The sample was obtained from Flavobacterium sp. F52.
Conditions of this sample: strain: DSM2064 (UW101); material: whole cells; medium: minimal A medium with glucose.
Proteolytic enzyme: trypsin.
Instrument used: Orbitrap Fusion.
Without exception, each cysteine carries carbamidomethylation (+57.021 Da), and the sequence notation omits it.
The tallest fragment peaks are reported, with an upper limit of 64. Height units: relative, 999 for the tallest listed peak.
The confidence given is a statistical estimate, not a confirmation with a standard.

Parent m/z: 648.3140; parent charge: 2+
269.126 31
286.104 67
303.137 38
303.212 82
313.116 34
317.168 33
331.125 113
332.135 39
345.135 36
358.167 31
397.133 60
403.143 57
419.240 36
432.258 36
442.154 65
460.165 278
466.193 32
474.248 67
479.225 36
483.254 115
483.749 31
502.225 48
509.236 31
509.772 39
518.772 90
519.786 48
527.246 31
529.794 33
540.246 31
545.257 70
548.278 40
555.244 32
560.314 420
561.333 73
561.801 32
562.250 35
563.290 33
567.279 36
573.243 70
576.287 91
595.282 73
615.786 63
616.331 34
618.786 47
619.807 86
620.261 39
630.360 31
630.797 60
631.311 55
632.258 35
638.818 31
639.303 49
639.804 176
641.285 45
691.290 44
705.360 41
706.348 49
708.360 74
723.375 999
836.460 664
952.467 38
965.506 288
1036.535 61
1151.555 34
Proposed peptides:
1. GSDAEIYQERK [0.99]
Molecular formula: C54H86N16O21
Calculated mass: 1294.6153 Da
Mass error: -1.5 ppm
Share of listed intensity explained: 73%
Cleavages seen: 9 of 10
Measured neutral mass: 1294.613 Da
Order not fixed by the main ion series: R10-K11
Ions assigned:
269.126 31 n/a
286.104 67 n/a
303.137 38 n/a
303.212 82 y2
313.116 34 b4-18
317.168 33 n/a
331.125 113 b4
332.135 39 n/a
345.135 36 n/a
358.167 31 n/a
397.133 60 n/a
403.143 57 int. SDAE
419.240 36 n/a
432.258 36 y3
442.154 65 b5-18
460.165 278 b5
466.193 32 n/a
474.248 67 y7-18(2+)
479.225 36 n/a
483.254 115 y7(2+)
483.749 31 n/a
502.225 48 n/a
509.236 31 n/a
509.772 39 y8-18(2+)
518.772 90 y8(2+)
519.786 48 n/a
527.246 31 n/a
529.794 33 n/a
540.246 31 n/a
545.257 70 a6
548.278 40 n/a
555.244 32 b6-18
560.314 420 y4
561.333 73 n/a
561.801 32 n/a
562.250 35 n/a
563.290 33 n/a
567.279 36 y9-18(2+)
573.243 70 b6
576.287 91 y9(2+)
595.282 73 n/a
615.786 63 n/a
616.331 34 n/a
618.786 47 n/a
619.807 86 y10(2+)
620.261 39 n/a
630.360 31 n/a
630.797 60 n/a
631.311 55 n/a
632.258 35 n/a
638.818 31 n/a
639.303 49 precursor-18(2+)
639.804 176 precursor-17(2+)
641.285 45 n/a
691.290 44 n/a
705.360 41 y5-18
706.348 49 y5-17
708.360 74 n/a
723.375 999 y5
836.460 664 y6
952.467 38 n/a
965.506 288 y7
1036.535 61 y8
1151.555 34 y9